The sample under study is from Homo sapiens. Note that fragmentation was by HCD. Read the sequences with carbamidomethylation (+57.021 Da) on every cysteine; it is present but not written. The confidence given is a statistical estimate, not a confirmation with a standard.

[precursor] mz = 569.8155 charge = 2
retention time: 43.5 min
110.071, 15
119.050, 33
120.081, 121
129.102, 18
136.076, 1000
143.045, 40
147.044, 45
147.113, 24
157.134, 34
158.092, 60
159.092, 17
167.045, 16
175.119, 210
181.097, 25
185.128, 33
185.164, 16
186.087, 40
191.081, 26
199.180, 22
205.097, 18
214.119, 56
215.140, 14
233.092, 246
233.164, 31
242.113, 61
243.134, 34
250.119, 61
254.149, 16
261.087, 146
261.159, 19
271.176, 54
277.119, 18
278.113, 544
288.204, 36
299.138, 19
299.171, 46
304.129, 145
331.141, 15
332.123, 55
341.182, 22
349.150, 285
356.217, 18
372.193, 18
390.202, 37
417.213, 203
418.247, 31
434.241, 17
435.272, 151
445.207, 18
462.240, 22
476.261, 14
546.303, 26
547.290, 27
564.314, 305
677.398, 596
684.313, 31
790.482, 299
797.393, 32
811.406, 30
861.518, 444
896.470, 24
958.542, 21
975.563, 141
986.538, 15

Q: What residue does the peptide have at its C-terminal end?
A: Arginine, written R.

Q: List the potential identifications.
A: {"YNALIEFIR": "99%"}

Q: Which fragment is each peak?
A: 120.081 is F immonium, 136.076 is Y immonium, 157.134 is internal AL-CO, 158.092 is y1-NH3, 175.119 is y1, 185.128 is internal AL, 186.087 is internal NA, 215.140 is internal IE-CO, 233.164 is internal FI-CO, 243.134 is internal IE, 250.119 is a2, 261.087 is b2-NH3, 261.159 is internal FI, 271.176 is y2-NH3, 277.119 is internal EF, 278.113 is b2, 288.204 is y2, 299.171 is internal NAL, 331.141 is b3-H2O, 332.123 is b3-NH3, 349.150 is b3, 356.217 is internal LIE, 372.193 is internal IEF-H2O, 390.202 is internal IEF, 418.247 is y3-NH3, 434.241 is a4, 435.272 is y3, 445.207 is b4-NH3, 462.240 is b4, 546.303 is y4-H2O, 547.290 is y4-NH3, 564.314 is y4, 677.398 is y5, 790.482 is y6, 861.518 is y7, 958.542 is y8-NH3, 975.563 is y8

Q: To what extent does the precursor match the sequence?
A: Error -1.6 ppm vs. calculated m/z 569.8164.

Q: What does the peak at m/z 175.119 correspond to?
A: The annotation at m/z 175.119 is y1, which stands for the last residue (R), charge 1+.

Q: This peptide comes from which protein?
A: Threonine--tRNA ligase 1, cytoplasmic (TARS1, P26639), residues 353 to 361.

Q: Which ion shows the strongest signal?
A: The signal at m/z 136.076 is annotated Y immonium: the immonium ion of tyrosine.